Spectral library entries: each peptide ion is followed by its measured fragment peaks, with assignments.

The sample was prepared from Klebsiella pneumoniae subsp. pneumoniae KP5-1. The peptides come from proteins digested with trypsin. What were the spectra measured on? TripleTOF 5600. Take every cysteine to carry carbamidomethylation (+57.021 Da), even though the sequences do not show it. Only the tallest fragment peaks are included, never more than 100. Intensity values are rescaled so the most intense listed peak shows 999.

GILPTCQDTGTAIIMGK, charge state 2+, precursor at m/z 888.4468
mz: 203.093; relInt: 61
mz: 204.135; relInt: 94; annotation: y2
mz: 251.143; relInt: 70
mz: 284.183; relInt: 93
mz: 312.189; relInt: 61; annotation: int(LPT)
mz: 315.195; relInt: 61
mz: 335.168; relInt: 70; annotation: y3
mz: 348.172; relInt: 61
mz: 357.189; relInt: 61
mz: 428.169; relInt: 70
mz: 448.266; relInt: 70; annotation: y4
mz: 487.211; relInt: 93
mz: 505.180; relInt: 92
mz: 561.351; relInt: 92; annotation: y5
mz: 567.257; relInt: 92
mz: 602.219; relInt: 92; annotation: int(PTCQD)
mz: 648.377; relInt: 103
mz: 690.334; relInt: 100
mz: 706.325; relInt: 123
mz: 725.367; relInt: 123
mz: 738.367; relInt: 131; annotation: y14-NH3++
mz: 746.859; relInt: 999; annotation: y14++
mz: 747.335; relInt: 203
mz: 753.381; relInt: 94; annotation: b7-NH3
mz: 762.378; relInt: 92
mz: 790.427; relInt: 123; annotation: y8
mz: 835.440; relInt: 277
mz: 873.471; relInt: 217; annotation: y9-H2O
mz: 879.414; relInt: 131
mz: 926.962; relInt: 281
mz: 940.370; relInt: 100
mz: 1006.498; relInt: 155; annotation: y10
mz: 1040.490; relInt: 131
mz: 1045.472; relInt: 154
mz: 1083.530; relInt: 162
mz: 1134.592; relInt: 131; annotation: y11
mz: 1192.564; relInt: 70
mz: 1217.627; relInt: 70
mz: 1239.709; relInt: 104
mz: 1294.596; relInt: 187; annotation: y12
mz: 1417.674; relInt: 61
mz: 1491.682; relInt: 100
mz: 1492.717; relInt: 412; annotation: y14
mz: 1533.840; relInt: 103
mz: 1605.765; relInt: 532; annotation: y15
mz: 1621.469; relInt: 101
mz: 1637.800; relInt: 100
mz: 1699.724; relInt: 134
Conf.: 99%

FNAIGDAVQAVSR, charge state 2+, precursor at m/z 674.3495
mz: 175.121; relInt: 73; annotation: y1
mz: 197.131; relInt: 74
mz: 215.139; relInt: 119
mz: 245.104; relInt: 55
mz: 262.128; relInt: 189; annotation: b2
mz: 328.168; relInt: 111
mz: 333.159; relInt: 479; annotation: b3
mz: 346.196; relInt: 73
mz: 361.225; relInt: 56; annotation: y3
mz: 401.219; relInt: 147
mz: 418.251; relInt: 147; annotation: a4
mz: 432.231; relInt: 143
mz: 446.244; relInt: 110; annotation: b4
mz: 459.266; relInt: 111
mz: 468.230; relInt: 55
mz: 503.228; relInt: 78
mz: 509.233; relInt: 55
mz: 544.333; relInt: 79
mz: 560.314; relInt: 165; annotation: y5
mz: 572.367; relInt: 110
mz: 639.334; relInt: 109
mz: 655.364; relInt: 73
mz: 657.335; relInt: 153
mz: 689.326; relInt: 73; annotation: b7
mz: 730.418; relInt: 202; annotation: y7
mz: 776.385; relInt: 517
mz: 812.427; relInt: 73
mz: 846.433; relInt: 79
mz: 853.516; relInt: 73
mz: 889.458; relInt: 424
mz: 902.456; relInt: 999; annotation: y9
mz: 967.546; relInt: 56
mz: 999.367; relInt: 56
mz: 1002.551; relInt: 128
mz: 1015.551; relInt: 295; annotation: y10
mz: 1016.603; relInt: 59
mz: 1086.590; relInt: 444; annotation: b11
mz: 1133.604; relInt: 110
mz: 1181.568; relInt: 36
mz: 1194.626; relInt: 55
mz: 1200.620; relInt: 55; annotation: y12
mz: 1202.561; relInt: 36
mz: 1211.606; relInt: 55
mz: 1234.618; relInt: 36
mz: 1262.699; relInt: 36
mz: 1291.773; relInt: 91
mz: 1329.671; relInt: 209
mz: 1345.774; relInt: 104
mz: 1392.641; relInt: 62
mz: 1936.921; relInt: 59
Conf.: 99%

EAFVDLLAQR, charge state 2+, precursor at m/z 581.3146
mz: 217.111; relInt: 139
mz: 219.151; relInt: 208
mz: 303.160; relInt: 157
mz: 313.184; relInt: 157; annotation: int(LAQ)
mz: 348.159; relInt: 206; annotation: b3
mz: 357.193; relInt: 139; annotation: y3-NH3
mz: 374.207; relInt: 206; annotation: y3
mz: 401.227; relInt: 296
mz: 403.238; relInt: 139
mz: 458.233; relInt: 139
mz: 487.291; relInt: 844; annotation: y4
mz: 509.673; relInt: 209
mz: 535.287; relInt: 157
mz: 588.771; relInt: 140
mz: 600.414; relInt: 139
mz: 632.307; relInt: 139
mz: 675.337; relInt: 208; annotation: b6
mz: 715.407; relInt: 999; annotation: y6
mz: 719.401; relInt: 139
mz: 760.397; relInt: 139
mz: 814.477; relInt: 481; annotation: y7
mz: 878.440; relInt: 277
mz: 905.435; relInt: 139
mz: 961.544; relInt: 412; annotation: y8
mz: 981.564; relInt: 139
mz: 1539.822; relInt: 275
Conf.: 99%

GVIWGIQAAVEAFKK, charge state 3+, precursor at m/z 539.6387
mz: 270.176; relInt: 232; annotation: b3
mz: 283.033; relInt: 44
mz: 299.171; relInt: 57; annotation: int(GIQ)
mz: 300.170; relInt: 120; annotation: int(IW)
mz: 357.194; relInt: 72; annotation: int(IWG)
mz: 456.266; relInt: 72; annotation: b4
mz: 485.200; relInt: 57
mz: 487.618; relInt: 203; annotation: y13+++
mz: 492.051; relInt: 43
mz: 493.293; relInt: 43; annotation: y4
mz: 496.214; relInt: 47
mz: 506.104; relInt: 75
mz: 521.298; relInt: 47
mz: 581.330; relInt: 408; annotation: y11++
mz: 581.825; relInt: 73; annotation: y11++ isotope
mz: 601.223; relInt: 34
mz: 611.617; relInt: 32
mz: 622.350; relInt: 102; annotation: y5
mz: 641.362; relInt: 47
mz: 721.448; relInt: 61; annotation: y6
mz: 744.334; relInt: 44
mz: 792.480; relInt: 101; annotation: y7
mz: 863.485; relInt: 115; annotation: y8
mz: 974.502; relInt: 73; annotation: y9-NH3
mz: 991.538; relInt: 202; annotation: y9
mz: 992.558; relInt: 52; annotation: y9 isotope
mz: 1025.545; relInt: 48
mz: 1060.645; relInt: 72
mz: 1074.524; relInt: 29
mz: 1104.645; relInt: 57; annotation: y10
mz: 1161.670; relInt: 158; annotation: y11
mz: 1347.726; relInt: 999; annotation: y12
mz: 1457.635; relInt: 34
mz: 1460.818; relInt: 760; annotation: y13
mz: 1615.818; relInt: 295
mz: 1960.271; relInt: 52
Conf.: 99%

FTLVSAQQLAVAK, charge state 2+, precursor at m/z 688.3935
mz: 200.142; relInt: 39; annotation: y2-H2O
mz: 218.152; relInt: 39; annotation: y2
mz: 231.114; relInt: 135; annotation: b2-H2O
mz: 249.117; relInt: 78; annotation: b2
mz: 290.184; relInt: 39
mz: 311.144; relInt: 44
mz: 317.208; relInt: 97; annotation: y3
mz: 328.148; relInt: 39
mz: 341.204; relInt: 39
mz: 344.198; relInt: 289; annotation: b3-H2O
mz: 362.209; relInt: 58; annotation: b3
mz: 388.219; relInt: 78
mz: 500.283; relInt: 58
mz: 502.323; relInt: 64
mz: 528.283; relInt: 58
mz: 557.310; relInt: 58
mz: 599.310; relInt: 39
mz: 624.295; relInt: 39
mz: 652.313; relInt: 40
mz: 670.353; relInt: 58
mz: 686.040; relInt: 39
mz: 718.255; relInt: 44
mz: 757.449; relInt: 78; annotation: y7
mz: 787.411; relInt: 58
mz: 828.457; relInt: 146
mz: 848.475; relInt: 39
mz: 857.449; relInt: 58; annotation: b8-H2O
mz: 871.456; relInt: 39
mz: 875.515; relInt: 39
mz: 889.451; relInt: 39
mz: 897.510; relInt: 58; annotation: y9-H2O
mz: 915.523; relInt: 999; annotation: y9
mz: 916.468; relInt: 39
mz: 917.550; relInt: 40
mz: 988.571; relInt: 44; annotation: b9
mz: 1014.596; relInt: 386; annotation: y10
mz: 1020.554; relInt: 58
mz: 1045.511; relInt: 39
mz: 1059.511; relInt: 58
mz: 1090.589; relInt: 39
mz: 1127.675; relInt: 136; annotation: y11
mz: 1135.599; relInt: 39
mz: 1140.643; relInt: 39; annotation: b11-H2O
mz: 1174.644; relInt: 39
mz: 1223.670; relInt: 39
mz: 1228.722; relInt: 58; annotation: y12
mz: 1228.748; relInt: 64
mz: 1301.703; relInt: 39
mz: 1344.854; relInt: 46
mz: 1357.719; relInt: 98
mz: 1395.758; relInt: 58
mz: 1415.326; relInt: 39
mz: 1600.739; relInt: 46
Conf.: 99%